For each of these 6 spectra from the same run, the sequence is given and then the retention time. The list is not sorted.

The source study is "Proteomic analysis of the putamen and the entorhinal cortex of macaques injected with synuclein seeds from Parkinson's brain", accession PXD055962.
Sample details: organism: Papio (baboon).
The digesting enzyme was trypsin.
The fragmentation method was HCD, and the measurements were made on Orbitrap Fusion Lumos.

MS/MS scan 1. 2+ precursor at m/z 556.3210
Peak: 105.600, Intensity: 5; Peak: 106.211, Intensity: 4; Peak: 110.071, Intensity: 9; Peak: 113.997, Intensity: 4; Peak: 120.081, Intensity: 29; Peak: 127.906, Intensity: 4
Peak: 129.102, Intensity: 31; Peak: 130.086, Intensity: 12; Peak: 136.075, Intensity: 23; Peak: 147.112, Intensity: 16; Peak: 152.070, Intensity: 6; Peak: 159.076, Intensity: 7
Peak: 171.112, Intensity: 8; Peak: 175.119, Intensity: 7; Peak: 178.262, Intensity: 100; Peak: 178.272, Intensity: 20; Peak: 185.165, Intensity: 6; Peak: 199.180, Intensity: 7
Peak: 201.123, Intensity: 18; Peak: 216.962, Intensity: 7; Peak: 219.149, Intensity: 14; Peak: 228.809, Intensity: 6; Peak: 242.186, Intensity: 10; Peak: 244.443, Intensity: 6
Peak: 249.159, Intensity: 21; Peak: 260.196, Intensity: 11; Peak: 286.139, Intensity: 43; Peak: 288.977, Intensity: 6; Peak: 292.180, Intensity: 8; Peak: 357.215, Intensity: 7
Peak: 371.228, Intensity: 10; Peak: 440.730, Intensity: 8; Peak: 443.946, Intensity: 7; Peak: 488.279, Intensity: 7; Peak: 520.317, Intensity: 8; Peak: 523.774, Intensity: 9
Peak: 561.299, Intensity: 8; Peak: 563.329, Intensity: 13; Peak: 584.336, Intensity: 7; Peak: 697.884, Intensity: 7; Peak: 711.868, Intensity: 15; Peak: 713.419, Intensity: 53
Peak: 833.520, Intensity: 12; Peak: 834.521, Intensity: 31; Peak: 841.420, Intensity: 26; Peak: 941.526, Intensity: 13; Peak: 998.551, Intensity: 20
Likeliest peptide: LGDLPDIQIK
Reliability: very high
Identified fragments: y1-H2O (129.10) | y1-NH3 (130.09) | y1 (147.11) | b2 (171.11) | y2-H2O (242.19) | y2 (260.20) | b3 (286.14) | y6++ (357.22) | y3-NH3 (371.23) | y6 (713.42) | y8 (941.53) | y9 (998.55)
RT (min): 58.2

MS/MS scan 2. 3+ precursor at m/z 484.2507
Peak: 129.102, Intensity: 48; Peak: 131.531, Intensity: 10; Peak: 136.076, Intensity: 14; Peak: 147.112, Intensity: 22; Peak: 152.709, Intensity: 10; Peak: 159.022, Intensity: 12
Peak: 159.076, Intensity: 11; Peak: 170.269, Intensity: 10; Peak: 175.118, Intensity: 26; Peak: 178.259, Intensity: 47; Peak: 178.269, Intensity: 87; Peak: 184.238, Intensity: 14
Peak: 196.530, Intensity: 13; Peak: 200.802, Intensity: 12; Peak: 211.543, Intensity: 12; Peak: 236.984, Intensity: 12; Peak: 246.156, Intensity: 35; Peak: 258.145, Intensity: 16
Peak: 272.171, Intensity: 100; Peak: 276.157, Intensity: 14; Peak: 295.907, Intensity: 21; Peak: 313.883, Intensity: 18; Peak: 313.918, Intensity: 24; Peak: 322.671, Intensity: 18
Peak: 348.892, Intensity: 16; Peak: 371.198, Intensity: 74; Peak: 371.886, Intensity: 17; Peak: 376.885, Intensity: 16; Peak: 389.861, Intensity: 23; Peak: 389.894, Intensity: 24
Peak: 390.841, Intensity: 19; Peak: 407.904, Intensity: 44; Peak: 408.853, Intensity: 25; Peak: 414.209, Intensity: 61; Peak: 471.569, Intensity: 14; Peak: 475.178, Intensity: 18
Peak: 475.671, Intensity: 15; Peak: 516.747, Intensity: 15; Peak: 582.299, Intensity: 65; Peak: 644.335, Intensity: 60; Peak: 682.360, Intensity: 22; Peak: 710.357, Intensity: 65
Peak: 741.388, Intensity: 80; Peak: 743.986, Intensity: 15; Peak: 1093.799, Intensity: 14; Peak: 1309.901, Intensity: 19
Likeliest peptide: RQEPAQPPVSDAR
Reliability: very high
Identified fragments: y1 (175.12) | y2 (246.16) | y6++ (322.67) | y7++ (371.20) | b3 (414.21) | b5 (582.30) | y6 (644.34) | a6 (682.36) | b6 (710.36) | y7 (741.39)
RT (min): 21.3

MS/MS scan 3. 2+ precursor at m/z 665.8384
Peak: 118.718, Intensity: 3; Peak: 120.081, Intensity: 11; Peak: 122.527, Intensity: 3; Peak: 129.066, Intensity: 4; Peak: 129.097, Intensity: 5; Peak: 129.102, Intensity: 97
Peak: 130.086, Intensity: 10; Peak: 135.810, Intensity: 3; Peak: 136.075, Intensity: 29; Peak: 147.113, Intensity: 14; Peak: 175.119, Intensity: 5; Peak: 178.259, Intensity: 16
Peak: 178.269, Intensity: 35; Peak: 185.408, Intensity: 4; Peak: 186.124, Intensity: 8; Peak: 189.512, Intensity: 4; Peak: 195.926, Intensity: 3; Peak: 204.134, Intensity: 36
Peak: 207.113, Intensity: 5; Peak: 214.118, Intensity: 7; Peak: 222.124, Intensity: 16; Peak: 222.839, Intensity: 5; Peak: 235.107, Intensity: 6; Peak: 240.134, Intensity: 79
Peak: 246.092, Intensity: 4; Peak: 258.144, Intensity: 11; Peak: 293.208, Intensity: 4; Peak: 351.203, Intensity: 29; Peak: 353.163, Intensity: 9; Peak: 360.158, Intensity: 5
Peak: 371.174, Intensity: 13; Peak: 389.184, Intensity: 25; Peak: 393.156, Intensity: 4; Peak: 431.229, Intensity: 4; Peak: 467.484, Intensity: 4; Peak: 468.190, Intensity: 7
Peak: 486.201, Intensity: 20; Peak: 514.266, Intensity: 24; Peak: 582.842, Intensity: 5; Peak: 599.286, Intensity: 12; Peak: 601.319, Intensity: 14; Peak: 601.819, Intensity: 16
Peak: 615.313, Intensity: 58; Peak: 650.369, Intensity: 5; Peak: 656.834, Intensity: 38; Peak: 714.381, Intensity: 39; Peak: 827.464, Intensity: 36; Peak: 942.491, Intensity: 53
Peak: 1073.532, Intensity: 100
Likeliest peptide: EKMDLVTYFGK
Reliability: very high
Identified fragments: F immonium (120.08) | y1-H2O (129.10) | y1-NH3 (130.09) | Y immonium (136.08) | y1 (147.11) | y2-H2O (186.12) | y2 (204.13) | b2-H2O (240.13) | b2 (258.14) | y3 (351.20) | MDL internal (360.16) | b3-H2O (371.17) | b3 (389.18) | b4-H2O (486.20) | y4 (514.27) | b5-H2O (599.29) | y10++ (601.32) | y10++ M+1 (601.82) | y5 (615.31) | p-H2O++ (656.83) | y6 (714.38) | y7 (827.46) | y8 (942.49) | y9 (1073.53)
RT (min): 51.1

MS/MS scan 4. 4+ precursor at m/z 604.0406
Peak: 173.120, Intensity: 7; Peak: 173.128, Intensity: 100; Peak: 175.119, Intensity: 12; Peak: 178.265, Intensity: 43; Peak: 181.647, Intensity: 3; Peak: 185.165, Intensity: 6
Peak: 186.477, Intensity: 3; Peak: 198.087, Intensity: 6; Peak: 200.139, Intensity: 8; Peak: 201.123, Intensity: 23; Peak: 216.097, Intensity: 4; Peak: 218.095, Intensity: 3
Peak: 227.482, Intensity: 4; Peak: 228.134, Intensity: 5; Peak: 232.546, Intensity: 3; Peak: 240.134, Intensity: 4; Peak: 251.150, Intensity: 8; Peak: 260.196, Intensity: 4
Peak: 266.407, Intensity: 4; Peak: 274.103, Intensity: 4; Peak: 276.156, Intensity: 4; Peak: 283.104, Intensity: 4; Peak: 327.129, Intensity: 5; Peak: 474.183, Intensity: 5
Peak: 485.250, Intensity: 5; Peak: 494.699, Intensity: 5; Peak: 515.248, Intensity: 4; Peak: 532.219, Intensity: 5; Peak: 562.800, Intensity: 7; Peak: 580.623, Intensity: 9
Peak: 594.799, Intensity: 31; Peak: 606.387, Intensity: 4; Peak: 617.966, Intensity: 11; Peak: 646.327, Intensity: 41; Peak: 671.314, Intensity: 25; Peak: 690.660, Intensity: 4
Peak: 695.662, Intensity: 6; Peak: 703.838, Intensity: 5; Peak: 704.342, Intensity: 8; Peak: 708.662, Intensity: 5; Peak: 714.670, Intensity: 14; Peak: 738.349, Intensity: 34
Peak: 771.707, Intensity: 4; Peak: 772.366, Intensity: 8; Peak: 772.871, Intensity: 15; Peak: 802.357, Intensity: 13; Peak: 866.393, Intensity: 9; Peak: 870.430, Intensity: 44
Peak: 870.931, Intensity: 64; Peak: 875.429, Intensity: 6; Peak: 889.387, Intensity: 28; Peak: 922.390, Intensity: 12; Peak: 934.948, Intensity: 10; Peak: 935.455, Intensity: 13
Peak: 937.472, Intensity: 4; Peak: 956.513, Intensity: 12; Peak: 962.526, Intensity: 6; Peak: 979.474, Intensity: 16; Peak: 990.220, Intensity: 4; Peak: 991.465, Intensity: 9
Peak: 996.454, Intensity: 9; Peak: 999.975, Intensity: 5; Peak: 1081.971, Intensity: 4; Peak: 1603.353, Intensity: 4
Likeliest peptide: TVAGSEEPVHDPYRPTIEMER
Reliability: very high
Identified fragments: a2 (173.13) | y1 (175.12) | AGS-H2O internal (198.09) | b2 (201.12) | AGS internal (216.10) | VAG internal (228.13) | GSE internal (274.10) | y12+++ (515.25) | y14+++ (580.62) | y10++ (646.33) | y17+++ (695.66) | y11++ (703.84) | y11++ M+1 (704.34) | y18+++ (714.67) | y19+++ (738.35) | y12++ (772.37) | y12++ M+1 (772.87) | y7 (875.43) | y15++ (934.95) | y15++ M+1 (935.46)
RT (min): 40.3

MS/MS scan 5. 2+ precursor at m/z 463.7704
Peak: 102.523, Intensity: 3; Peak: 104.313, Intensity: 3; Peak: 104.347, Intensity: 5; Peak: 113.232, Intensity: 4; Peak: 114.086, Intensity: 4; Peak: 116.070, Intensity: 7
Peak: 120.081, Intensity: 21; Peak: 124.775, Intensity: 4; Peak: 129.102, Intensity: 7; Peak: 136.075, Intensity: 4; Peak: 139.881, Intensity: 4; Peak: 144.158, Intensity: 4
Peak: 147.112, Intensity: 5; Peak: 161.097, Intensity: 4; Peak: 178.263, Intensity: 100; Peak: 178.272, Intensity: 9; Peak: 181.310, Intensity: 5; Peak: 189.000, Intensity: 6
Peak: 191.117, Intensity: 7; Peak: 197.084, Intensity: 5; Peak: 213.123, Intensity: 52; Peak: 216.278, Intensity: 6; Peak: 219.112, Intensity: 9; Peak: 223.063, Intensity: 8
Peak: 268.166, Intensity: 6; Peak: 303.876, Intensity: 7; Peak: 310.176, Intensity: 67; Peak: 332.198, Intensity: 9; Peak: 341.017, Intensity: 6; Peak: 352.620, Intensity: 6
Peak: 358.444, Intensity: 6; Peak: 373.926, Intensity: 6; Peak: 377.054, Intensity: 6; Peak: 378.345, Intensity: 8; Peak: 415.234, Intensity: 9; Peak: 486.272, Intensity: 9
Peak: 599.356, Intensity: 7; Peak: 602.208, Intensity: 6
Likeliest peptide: FAIATLPPP
Reliability: very high
Identified fragments: y1 (116.07) | F immonium (120.08) | a2 (191.12) | y2 (213.12) | b2 (219.11) | y3 (310.18) | b3 (332.20) | b5-H2O (486.27) | b6-H2O (599.36)
RT (min): 70.3

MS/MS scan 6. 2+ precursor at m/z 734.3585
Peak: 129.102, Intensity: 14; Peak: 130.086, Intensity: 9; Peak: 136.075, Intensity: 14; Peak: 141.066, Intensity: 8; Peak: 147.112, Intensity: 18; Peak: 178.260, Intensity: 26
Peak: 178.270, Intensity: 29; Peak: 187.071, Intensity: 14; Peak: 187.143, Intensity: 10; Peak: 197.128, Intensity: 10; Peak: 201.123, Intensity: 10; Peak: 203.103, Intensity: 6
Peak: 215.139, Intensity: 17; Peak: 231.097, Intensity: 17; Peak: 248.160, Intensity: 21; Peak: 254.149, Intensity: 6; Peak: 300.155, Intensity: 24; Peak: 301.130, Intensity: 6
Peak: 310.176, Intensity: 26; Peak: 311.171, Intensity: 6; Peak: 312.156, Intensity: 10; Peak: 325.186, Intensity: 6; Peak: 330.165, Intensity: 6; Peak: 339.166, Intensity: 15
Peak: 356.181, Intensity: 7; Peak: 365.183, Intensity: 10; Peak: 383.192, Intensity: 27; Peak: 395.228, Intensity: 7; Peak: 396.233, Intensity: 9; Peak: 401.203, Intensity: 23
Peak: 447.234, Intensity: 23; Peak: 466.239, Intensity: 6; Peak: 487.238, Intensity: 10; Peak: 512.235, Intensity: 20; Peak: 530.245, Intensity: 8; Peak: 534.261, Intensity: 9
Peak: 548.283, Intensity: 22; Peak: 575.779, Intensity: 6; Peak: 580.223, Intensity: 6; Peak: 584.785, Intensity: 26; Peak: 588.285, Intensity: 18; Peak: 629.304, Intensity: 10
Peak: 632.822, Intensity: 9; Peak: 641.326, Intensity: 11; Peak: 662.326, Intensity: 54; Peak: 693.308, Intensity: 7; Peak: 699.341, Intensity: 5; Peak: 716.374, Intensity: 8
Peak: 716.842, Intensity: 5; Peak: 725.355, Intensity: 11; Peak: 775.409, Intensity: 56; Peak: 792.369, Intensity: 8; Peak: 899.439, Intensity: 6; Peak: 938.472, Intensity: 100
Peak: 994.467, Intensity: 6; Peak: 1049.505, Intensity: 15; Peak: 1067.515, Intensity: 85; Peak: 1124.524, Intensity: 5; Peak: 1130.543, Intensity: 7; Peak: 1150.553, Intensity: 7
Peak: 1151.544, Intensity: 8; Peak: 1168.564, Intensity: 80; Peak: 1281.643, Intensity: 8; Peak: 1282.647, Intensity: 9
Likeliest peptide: ADLTEYLNTHYK
Reliability: very high
Identified fragments: y1-H2O (129.10) | y1-NH3 (130.09) | Y immonium (136.08) | y1 (147.11) | b2 (187.07) | LT-CO internal (187.14) | LT-H2O internal (197.13) | TE-CO internal (203.10) | LT internal (215.14) | TE internal (231.10) | b3 (300.16) | HY internal (301.13) | y2 (310.18) | DLT-H2O internal (312.16) | DLT internal (330.17) | b4-H2O (383.19) | b4 (401.20) | y3 (447.23) | LNTH internal (466.24) | b5-H2O (512.24) | b5 (530.25) | y8++ (534.26) | y4 (548.28) | y9-H2O++ (575.78) | y9++ (584.79) | y10++ (641.33) | y5 (662.33) | b6 (693.31) | p-H2O++ (725.36) | y6 (775.41) | y7 (938.47) | y8-H2O (1049.51) | y8 (1067.52) | y9-H2O (1150.55) | y9-NH3 (1151.54) | y9 (1168.56) | y10 (1281.64) | y10 M+1 (1282.65)
RT (min): 48.2